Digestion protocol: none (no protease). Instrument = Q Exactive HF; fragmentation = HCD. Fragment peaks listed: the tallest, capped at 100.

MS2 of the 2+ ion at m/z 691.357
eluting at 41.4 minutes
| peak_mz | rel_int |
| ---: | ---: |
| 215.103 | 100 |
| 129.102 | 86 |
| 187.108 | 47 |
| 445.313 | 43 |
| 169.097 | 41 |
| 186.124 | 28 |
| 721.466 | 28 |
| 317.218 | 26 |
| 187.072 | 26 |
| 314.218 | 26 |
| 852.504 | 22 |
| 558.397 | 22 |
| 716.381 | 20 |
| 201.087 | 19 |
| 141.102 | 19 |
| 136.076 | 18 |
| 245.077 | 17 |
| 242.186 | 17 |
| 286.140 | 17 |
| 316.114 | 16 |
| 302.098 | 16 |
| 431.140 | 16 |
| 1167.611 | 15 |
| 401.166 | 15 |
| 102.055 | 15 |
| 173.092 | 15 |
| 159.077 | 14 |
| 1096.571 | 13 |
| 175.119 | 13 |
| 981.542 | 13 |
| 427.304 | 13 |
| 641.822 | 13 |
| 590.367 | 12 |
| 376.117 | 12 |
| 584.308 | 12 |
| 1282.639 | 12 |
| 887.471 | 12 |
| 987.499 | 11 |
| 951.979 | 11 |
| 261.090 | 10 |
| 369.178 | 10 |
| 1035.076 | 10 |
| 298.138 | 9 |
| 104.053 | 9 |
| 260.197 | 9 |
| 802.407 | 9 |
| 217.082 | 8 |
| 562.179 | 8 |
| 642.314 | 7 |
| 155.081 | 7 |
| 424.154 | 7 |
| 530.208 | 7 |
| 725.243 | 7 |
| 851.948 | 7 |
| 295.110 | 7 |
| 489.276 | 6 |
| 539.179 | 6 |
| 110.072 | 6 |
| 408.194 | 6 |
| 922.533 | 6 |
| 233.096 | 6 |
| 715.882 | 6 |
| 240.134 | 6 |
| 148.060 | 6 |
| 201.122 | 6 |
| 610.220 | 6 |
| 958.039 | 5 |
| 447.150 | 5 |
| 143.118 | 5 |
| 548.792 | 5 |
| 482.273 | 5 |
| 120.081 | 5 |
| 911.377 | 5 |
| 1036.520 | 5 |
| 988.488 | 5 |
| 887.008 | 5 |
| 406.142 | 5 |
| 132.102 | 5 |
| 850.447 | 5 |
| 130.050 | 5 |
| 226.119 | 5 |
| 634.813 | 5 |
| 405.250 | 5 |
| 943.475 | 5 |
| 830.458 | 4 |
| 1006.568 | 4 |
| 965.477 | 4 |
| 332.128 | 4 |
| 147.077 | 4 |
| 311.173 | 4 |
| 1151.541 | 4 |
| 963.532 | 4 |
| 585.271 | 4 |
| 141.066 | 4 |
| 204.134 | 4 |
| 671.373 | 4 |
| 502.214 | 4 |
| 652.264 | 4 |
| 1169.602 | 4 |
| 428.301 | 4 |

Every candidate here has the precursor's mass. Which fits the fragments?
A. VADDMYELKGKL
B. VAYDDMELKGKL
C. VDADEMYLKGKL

C; VDADEMYLKGKL.

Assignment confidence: 0.99
What each peak is: 132.102 y1, 260.197 y2, 317.218 y3, 445.313 y4, 558.397 y5, 721.466 y6, 852.504 y7, 981.542 y8, 1096.571 y9, 548.792 y9^2+, 1167.611 y10, 584.308 y10^2+, 1282.639 y11, 641.822 y11^2+, 215.103 b2, 286.140 b3, 401.166 b4, 530.208 b5, 242.186 y2-18, 427.304 y4-18, 963.532 y8-18, 482.273 y8-18^2+, 187.108 a2, 502.214 a5, 302.098 DAD internal, 314.218 KGK internal, 316.114 ADE internal, 376.117 DEM internal, 405.250 YLK internal, 406.142 EMY-18 internal, 408.194 MYL internal, 424.154 EMY internal, 431.140 DADE internal, 539.179 DEMY internal, 102.055 Imm-E, 104.053 Imm-M, 136.076 Imm-Y